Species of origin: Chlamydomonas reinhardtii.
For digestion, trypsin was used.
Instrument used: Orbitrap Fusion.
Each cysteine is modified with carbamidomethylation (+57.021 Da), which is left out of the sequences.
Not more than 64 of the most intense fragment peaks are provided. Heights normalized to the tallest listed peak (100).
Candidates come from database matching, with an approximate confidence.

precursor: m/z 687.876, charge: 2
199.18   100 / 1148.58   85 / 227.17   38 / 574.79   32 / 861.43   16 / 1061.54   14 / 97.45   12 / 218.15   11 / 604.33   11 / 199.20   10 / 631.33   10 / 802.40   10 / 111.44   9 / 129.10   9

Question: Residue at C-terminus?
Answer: K (lysine).

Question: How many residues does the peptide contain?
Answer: It has 12 residues.

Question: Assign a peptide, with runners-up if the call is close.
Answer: IISSIEQKEEAK
Chance of being right: 99%
Close rivals: -

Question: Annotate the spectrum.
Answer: a2 at 199.18 | y10 at 1148.58 | b2 at 227.17 | y10++ at 574.79 | y7 at 861.43 | y9 at 1061.54 | y2 at 218.15 | y5 at 604.33 | y11++ at 631.33 | y1-H2O at 129.10

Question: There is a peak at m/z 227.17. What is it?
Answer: Ion: b2. m/z: 227.17. Corresponds to the first 2 residues (II), charge 1+.

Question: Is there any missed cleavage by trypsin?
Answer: 1, namely after K8.

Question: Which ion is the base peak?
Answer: The ion at m/z 199.18 is a2, corresponding to the first 2 residues (II), charge 1+, minus CO.

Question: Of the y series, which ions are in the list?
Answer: y2, y5, y7, y9, y10 and y11.